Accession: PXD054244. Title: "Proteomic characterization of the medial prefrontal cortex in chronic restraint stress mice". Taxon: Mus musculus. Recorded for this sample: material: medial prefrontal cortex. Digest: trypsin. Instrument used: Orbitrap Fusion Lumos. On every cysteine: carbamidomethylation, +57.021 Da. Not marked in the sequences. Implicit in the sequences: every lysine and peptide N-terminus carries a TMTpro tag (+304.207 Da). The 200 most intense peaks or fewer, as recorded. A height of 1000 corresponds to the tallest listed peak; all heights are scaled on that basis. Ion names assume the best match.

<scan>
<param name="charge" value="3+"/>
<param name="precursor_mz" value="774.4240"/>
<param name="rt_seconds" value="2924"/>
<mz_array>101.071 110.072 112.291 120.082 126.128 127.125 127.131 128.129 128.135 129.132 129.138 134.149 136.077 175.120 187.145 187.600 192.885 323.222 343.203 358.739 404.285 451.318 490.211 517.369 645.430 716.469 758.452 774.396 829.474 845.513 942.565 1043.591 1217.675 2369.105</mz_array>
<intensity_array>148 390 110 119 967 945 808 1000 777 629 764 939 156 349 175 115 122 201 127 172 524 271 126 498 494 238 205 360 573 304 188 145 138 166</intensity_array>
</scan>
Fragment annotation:
ion	m/z
y(1) +R	175.120
y(6)	758.452
y(7) +A	829.474
y(8) +L	942.565
y(9) +T	1043.591
y(11) +SS	1217.675
b(1) +V	404.285
b(2) +I	517.369
b(3) +Q	645.430
b(4) +A	716.469
b(5) +E	845.513
Imm-Q	101.071
tag reporter	126.128
tag reporter	127.125
tag reporter	127.131
tag reporter	128.129
tag reporter	128.135
tag reporter	129.132
tag reporter	129.138
tag reporter	134.149
Best candidate: VIQAEGSDSSTLAEIEVLR (99%)
Modifications: only the fixed ones; Elemental formula: C93[13C]7H170N24[15N]2O36; Calculated mass: 2320.2447 Da; Cleavages seen: 11 of 18; Protein's organism: Mus musculus; Measured neutral mass: 2320.250 Da; Order not fixed by the main ion series: G6-D8, E14-L18